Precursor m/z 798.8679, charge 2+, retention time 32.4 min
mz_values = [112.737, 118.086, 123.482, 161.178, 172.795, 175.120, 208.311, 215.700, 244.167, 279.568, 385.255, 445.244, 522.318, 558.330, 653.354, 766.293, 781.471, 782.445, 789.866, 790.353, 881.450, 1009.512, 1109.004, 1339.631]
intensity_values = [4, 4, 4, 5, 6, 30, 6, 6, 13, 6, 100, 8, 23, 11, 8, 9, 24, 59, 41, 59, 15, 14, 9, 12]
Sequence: QENSEQNNMHPIR
P(correct): 0.99
Competing matches: nothing close
Modified residues: none
Monoisotopic mass: 1595.7111 Da
Precursor error: +6.4 ppm
Share of listed intensity explained: 63%
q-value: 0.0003
Species: Mus musculus
Explained peaks: [(175.12, "y_1"), (385.26, "y_3"), (522.32, "y_4"), (653.35, "y_5"), (789.87, "precursor-H2O(2+)"), (790.35, "precursor-NH3(2+)"), (881.45, "y_7"), (1009.51, "y_8"), (1339.63, "y_11")]

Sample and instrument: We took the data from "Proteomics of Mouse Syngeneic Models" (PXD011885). Material from Mus musculus was analysed. Lysis in 100 mM sodium carbonate; 20,000 g pellet as membrane fraction solubilised in RIPA; FASP digestion with trypsin/LysC; nano-LC C18 EASY-Spray column on Q Exactive, label-free (LFQ). enzyme=trypsin. Fragment spectra were generated by HCD and measured on Q Exactive.